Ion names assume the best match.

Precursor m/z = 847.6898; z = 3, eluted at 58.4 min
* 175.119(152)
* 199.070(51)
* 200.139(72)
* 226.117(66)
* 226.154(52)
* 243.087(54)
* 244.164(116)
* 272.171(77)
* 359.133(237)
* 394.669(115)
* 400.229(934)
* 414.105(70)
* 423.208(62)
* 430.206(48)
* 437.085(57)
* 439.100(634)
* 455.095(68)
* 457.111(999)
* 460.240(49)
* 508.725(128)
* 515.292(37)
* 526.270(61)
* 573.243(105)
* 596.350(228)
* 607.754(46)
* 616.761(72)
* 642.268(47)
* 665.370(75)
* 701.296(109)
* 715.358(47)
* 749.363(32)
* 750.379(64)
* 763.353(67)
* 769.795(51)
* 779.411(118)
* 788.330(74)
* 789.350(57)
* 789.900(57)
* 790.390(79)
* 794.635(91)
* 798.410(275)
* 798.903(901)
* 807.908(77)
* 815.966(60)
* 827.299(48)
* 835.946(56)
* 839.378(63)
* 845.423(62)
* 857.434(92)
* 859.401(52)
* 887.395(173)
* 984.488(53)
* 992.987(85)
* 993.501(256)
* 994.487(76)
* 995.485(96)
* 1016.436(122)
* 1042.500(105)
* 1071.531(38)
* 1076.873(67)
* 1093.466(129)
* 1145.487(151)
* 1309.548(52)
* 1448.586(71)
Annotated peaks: 175.119 y1, 394.669 b6++, 400.229 y3, 423.208 b3, 508.725 b8++, 573.243 b9++, 596.350 y5, 607.754 b10-H2O++, 616.761 b10++, 665.370 y6-H3PO4, 701.296 b5, 763.353 y6, 779.411 y7-H3PO4, 788.330 b6, 859.401 a7, 887.395 b7, 995.485 y9-H3PO4, 1016.436 b8, 1093.466 y9, 1145.487 b9, 1309.548 y11, 1448.586 b12
Rank 1: REHYDSVEESSESENS[Phospho]PVPQR (prob. 0.99)
PTMs: phosphorylation on S16
Chemical formula: C100H154N31O45P
Monoisotopic mass: 2540.0453 Da
Mass error: +0.9 ppm
Backbone bonds with an ion: 12 of 20
Neutral mass: 2540.048 Da
Order not fixed by the main ion series: R1-H3, Y4-D5, S11-E12, S13-N15, P17-V18, P19-Q20

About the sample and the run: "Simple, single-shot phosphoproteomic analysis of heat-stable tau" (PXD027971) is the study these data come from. Species listed for the study: Macaca mulatta and Rattus norvegicus. Sample details: material: dorsolateral prefrontal cortex; time: 7 years of age; age group: young; extract: heat-stable fraction, TiO2 phosphopeptide enrichment. The peptides result from digestion with trypsin. MS instrument: Q Exactive.